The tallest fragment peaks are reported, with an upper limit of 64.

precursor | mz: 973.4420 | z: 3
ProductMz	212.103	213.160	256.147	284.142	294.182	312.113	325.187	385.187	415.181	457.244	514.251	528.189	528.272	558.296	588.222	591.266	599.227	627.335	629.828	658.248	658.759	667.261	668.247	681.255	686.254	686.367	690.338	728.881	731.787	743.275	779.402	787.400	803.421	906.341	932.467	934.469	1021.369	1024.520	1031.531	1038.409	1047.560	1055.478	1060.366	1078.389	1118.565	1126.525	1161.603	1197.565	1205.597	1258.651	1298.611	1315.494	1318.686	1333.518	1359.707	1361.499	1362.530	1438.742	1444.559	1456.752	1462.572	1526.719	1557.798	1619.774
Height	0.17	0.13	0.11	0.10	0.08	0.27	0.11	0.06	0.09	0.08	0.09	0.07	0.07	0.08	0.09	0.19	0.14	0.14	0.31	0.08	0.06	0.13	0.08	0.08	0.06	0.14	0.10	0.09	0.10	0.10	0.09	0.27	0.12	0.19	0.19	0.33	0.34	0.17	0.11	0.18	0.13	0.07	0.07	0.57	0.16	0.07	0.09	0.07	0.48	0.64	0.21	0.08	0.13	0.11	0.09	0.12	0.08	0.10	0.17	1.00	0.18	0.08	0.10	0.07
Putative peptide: C[Propionamide]HTDASGYDGPWTPTPNLFTGATYFK (prob. 75%); alternatively other (prob. 25%)
Neutral mass: 2917.304 Da
Matched peaks:
m/z 294.182: y2
m/z 457.244: y3
m/z 558.296: y4
m/z 787.400: y7
m/z 934.469: y8
m/z 1047.560: y9
m/z 1161.603: y10
m/z 1258.651: y11
m/z 629.828: y11++
m/z 1359.707: y12
m/z 1456.752: y13
m/z 728.881: y13++
m/z 1557.798: y14
m/z 779.402: y14++
m/z 312.113: b2
m/z 528.189: b4
m/z 599.227: b5
m/z 686.254: b6
m/z 743.275: b7
m/z 906.341: b8
m/z 1021.369: b9
m/z 1078.389: b10
m/z 588.222: b11++
m/z 681.255: b12++
m/z 1462.572: b13
m/z 731.787: b13++
m/z 1438.742: y13-H2O
m/z 668.247: b6-H2O
m/z 1060.366: b10-H2O
m/z 1444.559: b13-H2O
m/z 212.103: int(PN)
m/z 256.147: int(PW-CO)
m/z 284.142: int(PW)
m/z 325.187: int(PNL)
m/z 385.187: int(PWT)

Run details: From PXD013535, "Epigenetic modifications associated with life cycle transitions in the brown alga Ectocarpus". Species of origin: Ectocarpus siliculosus. Sample conditions: strain: Ec32; material: histones from isolated nuclei; extract: acid-extracted histones, SDS-PAGE gel band, protease digest. Cleavage enzyme: trypsin. How were the spectra acquired? On Q Exactive HF-X, using HCD.